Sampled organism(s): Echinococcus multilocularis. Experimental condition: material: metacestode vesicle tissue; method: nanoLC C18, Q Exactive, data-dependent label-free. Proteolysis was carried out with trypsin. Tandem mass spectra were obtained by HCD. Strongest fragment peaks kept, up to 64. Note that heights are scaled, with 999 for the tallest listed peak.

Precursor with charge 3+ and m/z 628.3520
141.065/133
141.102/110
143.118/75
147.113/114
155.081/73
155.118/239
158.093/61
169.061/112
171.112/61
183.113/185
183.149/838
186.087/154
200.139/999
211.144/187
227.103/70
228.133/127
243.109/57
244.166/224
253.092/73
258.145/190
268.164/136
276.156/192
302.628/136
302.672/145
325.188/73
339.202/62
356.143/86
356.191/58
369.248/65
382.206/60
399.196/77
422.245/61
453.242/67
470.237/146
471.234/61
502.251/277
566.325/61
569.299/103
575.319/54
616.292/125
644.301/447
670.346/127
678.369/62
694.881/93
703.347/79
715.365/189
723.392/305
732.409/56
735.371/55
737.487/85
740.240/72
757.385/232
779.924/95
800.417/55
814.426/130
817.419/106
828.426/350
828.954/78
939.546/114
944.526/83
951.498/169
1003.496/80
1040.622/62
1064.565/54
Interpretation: NIPIGPLNLHVVNPEEK
Posterior probability: 0.99
Mods: none
Elemental formula: C85H139N23O25
Monoisotopic mass: 1882.0312 Da
Mass error: +1.6 ppm
Intensity explained: 37%
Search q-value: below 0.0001
From protein: GMP synthase (glutamine-hydrolyzing) (EmuJ_001198000, A0A068XUU5)
Observed mass: 1882.034 Da
Residues the ladder does not order: N1-I2, P6-N8, P14-E15
Interpreted peaks: y1 (147.113), a2 (200.139), b2 (228.133), y2-H2O (258.145), PIG internal (268.164), y2 (276.156), b3 (325.188), PEE internal (356.143), GPLN internal (382.206), y4 (502.251), b6-NH3 (575.319), y5 (616.292), y12(2+) (694.881), y6 (715.365), y13(2+) (723.392), y14(2+) (779.924), y7 (814.426), y8 (951.498), y9 (1064.565)